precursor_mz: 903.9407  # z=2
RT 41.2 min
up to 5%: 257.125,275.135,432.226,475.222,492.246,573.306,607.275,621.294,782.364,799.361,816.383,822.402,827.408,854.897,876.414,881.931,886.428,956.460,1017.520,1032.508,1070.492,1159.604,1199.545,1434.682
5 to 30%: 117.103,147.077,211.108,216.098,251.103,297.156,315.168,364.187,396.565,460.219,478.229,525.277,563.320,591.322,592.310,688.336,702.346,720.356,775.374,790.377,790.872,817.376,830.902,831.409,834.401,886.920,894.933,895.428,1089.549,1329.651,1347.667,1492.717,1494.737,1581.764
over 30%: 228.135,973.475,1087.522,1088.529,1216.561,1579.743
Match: VQSYLENPTSYHLQQ (99%)
Modified residues: none | Formula: C80H119N21O27 | Theoretical neutral mass: 1805.8584 Da | Intensity explained: 83% | Source protein: Transcription factor EB (TFEB, P19484) | Residues: 72-86 | Protein's organism: Homo sapiens | Measured neutral mass: 1805.867 Da | Residues whose order the peaks leave open: V1-Q2, H12-L13
Explained peaks:
y8+	973.475
y9+ isotope	1088.529
b2+	228.135
y9+	1087.522
y10+	1216.561
y13+	1579.743
parent-NH3++	895.428
b3+	315.168
y11+	1329.651
b7+	834.401
y6+	775.374
y4+	525.277
parent-H2O++	894.933
b4-H2O+	460.219
y5+	688.336
b7-NH3+	817.376
b6+	720.356
b5+	591.322
y13++ isotope	790.872
y13++	790.377
internal-QS	216.098
b2-NH3+	211.108
y12+	1492.717
b3-H2O+	297.156
b4+	478.229
b14++	830.902
internal-SYL	364.187
y1+	147.077
b6-H2O+	702.346
internal-SY	251.103
a5+	563.320
y2+	275.135
internal-QSYL	492.246
y9-NH3+	1070.492
y8-NH3+	956.460
b7-H2O+	816.383
b14-NH3++	822.402
y10-NH3+	1199.545
y2-H2O+	257.125
y7+	876.414
b9+	1032.508
b5-H2O+	573.306

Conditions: This sample is of Homo sapiens origin. Ion dissociation was performed by HCD.